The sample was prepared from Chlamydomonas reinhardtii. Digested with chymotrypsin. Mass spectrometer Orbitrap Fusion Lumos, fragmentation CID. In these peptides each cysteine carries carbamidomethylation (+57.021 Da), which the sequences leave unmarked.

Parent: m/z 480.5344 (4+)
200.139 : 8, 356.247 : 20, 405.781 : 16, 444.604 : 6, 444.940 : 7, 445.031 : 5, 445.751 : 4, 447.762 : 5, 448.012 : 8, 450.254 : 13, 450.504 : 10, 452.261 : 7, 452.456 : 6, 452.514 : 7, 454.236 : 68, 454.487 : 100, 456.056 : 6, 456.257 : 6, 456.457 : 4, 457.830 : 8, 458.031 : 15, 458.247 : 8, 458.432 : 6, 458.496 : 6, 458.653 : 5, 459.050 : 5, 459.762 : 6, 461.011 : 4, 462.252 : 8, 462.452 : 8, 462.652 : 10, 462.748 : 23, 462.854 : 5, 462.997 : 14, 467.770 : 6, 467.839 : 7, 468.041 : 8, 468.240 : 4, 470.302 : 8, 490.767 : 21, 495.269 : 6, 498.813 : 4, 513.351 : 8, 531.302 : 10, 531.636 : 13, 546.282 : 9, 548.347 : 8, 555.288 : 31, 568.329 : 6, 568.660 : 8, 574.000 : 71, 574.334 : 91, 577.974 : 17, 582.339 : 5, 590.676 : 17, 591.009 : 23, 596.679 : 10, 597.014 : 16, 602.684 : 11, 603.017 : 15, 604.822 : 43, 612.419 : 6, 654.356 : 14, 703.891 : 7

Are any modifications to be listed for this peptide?
The answer is no.

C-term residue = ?
L/I (leucine or isoleucine).

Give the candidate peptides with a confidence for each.
AKKGKVVVEGVNQGQKHL, 0.99

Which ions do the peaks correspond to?
y5 582.339, y8++ 462.252, y9++ 490.767, y10++ 555.288, y11++ 604.822, y12++ 654.356, y13++ 703.891, y15+++ 531.302, y16+++ 574.000, b2 200.139, b5 513.351, b6 612.419, b7++ 356.247, b8++ 405.781, b9++ 470.302, b10++ 498.813, b11++ 548.347, b17+++ 596.679, y10-H2O++ 546.282, y15+++ isotope 531.636, y16+++ isotope 574.334, b17+++ isotope 597.014

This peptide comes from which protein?
KOW domain-containing protein (CHLRE_16g652550v5, A8J9D9), residues 95 to 112.

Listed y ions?
y5, y8, y9, y10, y11, y12, y13, y15 and y16.

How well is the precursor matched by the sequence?
The error is -1.4 ppm, given a calculated m/z of 480.5351.